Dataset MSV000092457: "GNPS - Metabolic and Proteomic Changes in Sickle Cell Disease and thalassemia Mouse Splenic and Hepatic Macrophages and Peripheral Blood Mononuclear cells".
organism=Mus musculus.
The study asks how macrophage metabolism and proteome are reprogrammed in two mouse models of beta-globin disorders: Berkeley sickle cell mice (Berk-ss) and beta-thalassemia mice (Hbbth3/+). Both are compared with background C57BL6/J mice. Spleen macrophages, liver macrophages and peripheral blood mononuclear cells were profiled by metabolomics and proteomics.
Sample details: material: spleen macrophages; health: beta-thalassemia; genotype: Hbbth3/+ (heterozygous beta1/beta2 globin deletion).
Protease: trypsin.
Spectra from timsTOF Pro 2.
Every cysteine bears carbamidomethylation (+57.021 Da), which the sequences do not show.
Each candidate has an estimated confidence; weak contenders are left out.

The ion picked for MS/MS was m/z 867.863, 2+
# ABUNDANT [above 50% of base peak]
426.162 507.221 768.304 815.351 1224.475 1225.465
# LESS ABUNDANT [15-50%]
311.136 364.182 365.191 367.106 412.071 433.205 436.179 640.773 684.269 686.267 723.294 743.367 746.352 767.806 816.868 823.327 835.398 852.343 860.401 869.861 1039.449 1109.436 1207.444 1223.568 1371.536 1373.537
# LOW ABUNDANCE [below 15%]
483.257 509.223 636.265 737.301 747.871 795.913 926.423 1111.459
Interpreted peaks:
internal YF: 311.136
b3: 364.182
internal YFD: 426.162
y3: 436.179
y4: 507.221
y5: 636.265
y11++: 686.267
y6: 723.294
b6-H2O: 737.301
y12++: 767.806
y12++ 13C: 768.304
y13-H2O++: 815.351
y7: 852.343
y9: 1109.436
y10-NH3: 1207.444
y10: 1224.475
y11: 1371.536
First choice: SLYFDEQESEACEK, firm
Elemental formula: C73H107N17O30S
Theoretical neutral mass: 1733.7090 Da
Share of listed intensity explained: 56%
From protein: Ubiquitin carboxyl-terminal hydrolase 4 (Usp4, P35123)
Residues: 747-760
Protein's organism: Mus musculus
Neutral mass: 1733.711 Da
Order not fixed by the main ion series: S1-L2, E6-Q7, C12-K14